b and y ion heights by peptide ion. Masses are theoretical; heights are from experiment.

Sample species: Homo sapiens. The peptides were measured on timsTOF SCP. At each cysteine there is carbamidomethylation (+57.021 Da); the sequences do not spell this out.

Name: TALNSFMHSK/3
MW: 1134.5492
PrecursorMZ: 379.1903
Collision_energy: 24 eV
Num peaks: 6
371.204 100 y3
502.244 78 y4
649.313 41 y5
736.345 49 y6
850.388 76 y7
963.472 82 y8

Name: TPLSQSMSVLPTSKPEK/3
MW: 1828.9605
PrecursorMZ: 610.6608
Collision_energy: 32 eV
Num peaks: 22
312.192 26 b3
345.195 29 y6(2+)
373.208 34 y3
393.721 34 y7(2+)
399.224 24 b4
450.263 38 y8(2+)
499.798 14 y9(2+)
501.303 22 y4
527.282 36 b5
588.335 28 y5
614.314 18 b6
689.383 27 y6
716.379 29 y13(2+)
745.355 26 b7
759.895 39 y14(2+)
786.436 100 y7
816.437 9 y15(2+)
832.387 16 b8
842.435 49 b16(2+)
899.520 37 y8
931.455 9 b9
1085.620 33 y10

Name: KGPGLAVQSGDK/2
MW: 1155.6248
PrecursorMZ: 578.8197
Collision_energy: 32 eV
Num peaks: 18
262.140 27 y2
283.176 68 b3
319.161 74 y3
406.193 74 y4
453.282 39 b5
524.319 31 b6
534.252 64 y5
623.388 21 b7
633.320 31 y6
704.357 100 y7
751.446 57 b8
817.441 28 y8
838.478 39 b9
874.463 33 y9
895.500 35 b10
971.516 46 y10
1010.527 32 b11
1028.537 49 y11

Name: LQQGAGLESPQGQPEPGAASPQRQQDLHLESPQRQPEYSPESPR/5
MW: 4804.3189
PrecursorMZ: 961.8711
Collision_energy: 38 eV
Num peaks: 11
359.204 54 y3
370.208 76 b3
427.230 36 b4
498.267 45 b5
555.289 57 b6
668.373 36 b7
797.415 63 b8
884.447 100 b9
981.500 99 b10
1109.559 59 b11
1294.639 24 b13

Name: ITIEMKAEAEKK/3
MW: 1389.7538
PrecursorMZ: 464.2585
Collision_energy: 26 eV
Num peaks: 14
215.139 53 b2
275.208 41 y2
402.235 49 y7(2+)
467.755 39 y8(2+)
475.287 75 y4
532.276 52 y9(2+)
588.818 100 y10(2+)
604.330 28 y5
639.342 72 y11(2+)
675.367 53 y6
803.462 29 y7
934.503 18 y8
987.518 21 b9
1063.545 24 y9

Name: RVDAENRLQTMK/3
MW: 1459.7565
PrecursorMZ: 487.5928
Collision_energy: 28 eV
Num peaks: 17
310.675 22 y5(2+)
371.204 23 b3
379.201 13 y3
421.217 21 b7(2+)
442.241 16 b4
445.747 14 y7(2+)
477.759 28 b8(2+)
507.260 32 y4
541.789 50 b9(2+)
545.787 26 y9(2+)
571.283 16 b5
592.313 100 b10(2+)
603.301 20 y10(2+)
657.833 53 b11(2+)
685.326 25 b6
890.488 4 y7
1205.594 7 y10

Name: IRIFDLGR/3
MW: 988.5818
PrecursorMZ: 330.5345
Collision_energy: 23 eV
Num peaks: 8
270.192 100 b2
345.224 44 y3
383.277 65 b3
460.251 75 y4
530.345 76 b4
607.320 48 y5
645.372 56 b5
720.404 66 y6

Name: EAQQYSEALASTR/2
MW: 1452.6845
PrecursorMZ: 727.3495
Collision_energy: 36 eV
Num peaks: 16
276.167 63 y2
329.146 88 b3
363.199 100 y3
434.236 70 y4
457.204 42 b4
547.320 35 y5
618.357 56 y6
620.267 30 b5
707.299 49 b6
747.400 67 y7
834.432 92 y8
836.342 30 b7
907.379 33 b8
997.495 4 y9
1020.463 4 b9
1125.553 24 y10

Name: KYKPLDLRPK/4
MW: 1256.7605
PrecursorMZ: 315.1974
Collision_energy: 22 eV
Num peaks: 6
314.692 98 y5(2+)
400.267 100 y3
420.261 9 b3
513.351 81 y4
628.378 89 y5
741.462 68 y6

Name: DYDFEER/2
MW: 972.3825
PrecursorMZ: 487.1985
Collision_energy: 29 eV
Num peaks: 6
279.098 73 b2
304.162 92 y2
394.124 50 b3
433.204 86 y3
580.273 50 y4
695.299 100 y5

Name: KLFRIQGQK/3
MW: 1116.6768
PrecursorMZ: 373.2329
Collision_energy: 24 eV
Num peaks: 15
287.171 54 y5(2+)
332.193 33 y3
365.222 50 y6(2+)
389.255 24 b3
393.753 32 b6(2+)
422.264 39 b7(2+)
438.756 50 y7(2+)
460.251 28 y4
486.293 53 b8(2+)
495.298 100 y8(2+)
545.356 43 b4
573.336 38 y5
729.437 9 y6
843.520 31 b7
876.505 11 y7

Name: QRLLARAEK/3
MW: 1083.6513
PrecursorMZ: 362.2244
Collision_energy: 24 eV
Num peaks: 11
285.167 49 b2
344.211 47 y6(2+)
369.740 90 b6(2+)
400.753 64 y7(2+)
405.259 51 b7(2+)
469.780 100 b8(2+)
478.804 76 y8(2+)
511.335 48 b4
574.331 65 y5
582.372 56 b5
687.415 89 y6

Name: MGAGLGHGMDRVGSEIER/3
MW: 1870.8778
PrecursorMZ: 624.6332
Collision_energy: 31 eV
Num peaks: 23
417.246 15 y3
430.212 53 b5
473.259 100 y8(2+)
487.233 44 b6
530.773 37 y9(2+)
542.245 53 b11(2+)
596.293 39 y10(2+)
624.292 42 b7
624.804 94 y11(2+)
633.320 38 y5
690.342 58 y6
693.333 55 y12(2+)
721.844 81 y13(2+)
728.327 42 b15(2+)
778.386 61 y14(2+)
789.410 41 y7
806.897 64 y15(2+)
812.354 53 b9
842.415 58 y16(2+)
849.390 44 b17(2+)
870.926 46 y17(2+)
927.381 38 b10
945.511 43 y8